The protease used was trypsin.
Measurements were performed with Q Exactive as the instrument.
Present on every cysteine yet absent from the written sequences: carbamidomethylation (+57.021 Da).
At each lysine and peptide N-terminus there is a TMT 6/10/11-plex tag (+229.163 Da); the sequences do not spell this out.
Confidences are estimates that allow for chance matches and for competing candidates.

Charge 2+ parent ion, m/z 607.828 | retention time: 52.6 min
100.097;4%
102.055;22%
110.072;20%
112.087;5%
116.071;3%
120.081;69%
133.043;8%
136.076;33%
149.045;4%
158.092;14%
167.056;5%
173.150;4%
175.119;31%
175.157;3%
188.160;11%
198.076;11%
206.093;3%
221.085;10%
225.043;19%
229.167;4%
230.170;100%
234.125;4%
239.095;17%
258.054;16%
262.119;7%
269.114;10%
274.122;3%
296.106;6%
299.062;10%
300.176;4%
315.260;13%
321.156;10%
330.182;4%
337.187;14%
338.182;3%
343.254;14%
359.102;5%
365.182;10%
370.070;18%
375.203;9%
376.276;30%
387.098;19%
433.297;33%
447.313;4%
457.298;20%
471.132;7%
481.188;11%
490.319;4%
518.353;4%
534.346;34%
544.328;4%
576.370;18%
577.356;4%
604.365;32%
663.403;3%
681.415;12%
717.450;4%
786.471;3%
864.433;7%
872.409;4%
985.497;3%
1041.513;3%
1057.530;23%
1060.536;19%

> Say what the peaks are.
m/z 175.119: y1
m/z 338.182: y2
m/z 872.409: y6
m/z 343.254: b1
m/z 457.298: b2
m/z 604.365: b3
m/z 717.450: b4
m/z 158.092: y1-NH3
m/z 321.156: y2-NH3
m/z 481.188: y3-NH3
m/z 315.260: a1
m/z 576.370: a3
m/z 375.203: int NFI
m/z 112.087: imm. R-NH3
m/z 120.081: imm. F
m/z 133.043: imm. C(cam)
m/z 136.076: imm. Y
m/z 230.170: cleaved tag

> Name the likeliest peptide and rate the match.
LNFICYR
Estimated confidence: 98%